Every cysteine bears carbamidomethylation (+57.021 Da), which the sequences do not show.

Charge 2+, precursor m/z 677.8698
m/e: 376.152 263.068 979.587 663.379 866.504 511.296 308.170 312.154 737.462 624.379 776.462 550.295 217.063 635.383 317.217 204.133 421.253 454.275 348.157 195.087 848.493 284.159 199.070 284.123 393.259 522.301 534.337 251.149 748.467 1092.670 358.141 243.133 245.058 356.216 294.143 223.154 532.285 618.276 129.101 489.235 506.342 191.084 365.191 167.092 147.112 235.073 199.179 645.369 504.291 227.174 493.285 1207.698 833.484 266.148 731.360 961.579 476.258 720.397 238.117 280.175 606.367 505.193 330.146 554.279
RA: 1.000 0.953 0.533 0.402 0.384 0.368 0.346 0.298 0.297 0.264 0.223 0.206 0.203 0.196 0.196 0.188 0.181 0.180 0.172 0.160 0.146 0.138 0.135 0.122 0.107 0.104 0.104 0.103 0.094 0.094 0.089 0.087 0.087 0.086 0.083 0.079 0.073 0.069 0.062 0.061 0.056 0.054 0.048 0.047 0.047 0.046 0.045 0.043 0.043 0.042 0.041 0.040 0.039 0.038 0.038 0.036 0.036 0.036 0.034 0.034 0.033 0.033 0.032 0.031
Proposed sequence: M(ox)DILELLGHIGK, probability 99%
Modifications: oxidation on M1
Chemical formula: C60H103N15O18S
Precursor error: -5.6 ppm
Share of listed intensity explained: 73%
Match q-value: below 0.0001
Protein: Peptidyl-prolyl cis-trans isomerase (Fjoh_3911, A5FCZ3)
Taxon: Flavobacterium johnsoniae
Stretches of unproven order: none
Marked peaks: 129.101: y1-18; 147.112: y1; 167.092: int(GH-28); 195.087: int(GH); 199.070: b2-64; 199.179: int(IL-28); 204.133: y2; 223.154: int(HI-28); 227.174: int(IL); 235.073: a2; 243.133: int(LE); 245.058: b2-18; 251.149: int(HI); 263.068: b2; 308.170: int(LGH); 312.154: b3-64; 317.217: y3; 348.157: a3; 356.216: int(ILE); 358.141: b3-18; 365.191: int(GHIG); 376.152: b3; 421.253: int(LLGH); 454.275: y4; 489.235: b4; 511.296: y5; 554.279: b5-64; 618.276: b5; 624.379: y6; 731.360: b6; 737.462: y7; 848.493: y8-18; 866.504: y8; 961.579: y9-18; 979.587: y9; 1092.670: y10; 1207.698: y11

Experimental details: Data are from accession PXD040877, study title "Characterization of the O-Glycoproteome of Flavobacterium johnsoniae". Sample: Flavobacterium johnsoniae UW101. Experimental condition: strain: UW101; material: soluble fraction; extract: SDS-PAGE gel bands, trypsin digest. The proteins had been digested by trypsin. Data acquired on Orbitrap Fusion Lumos.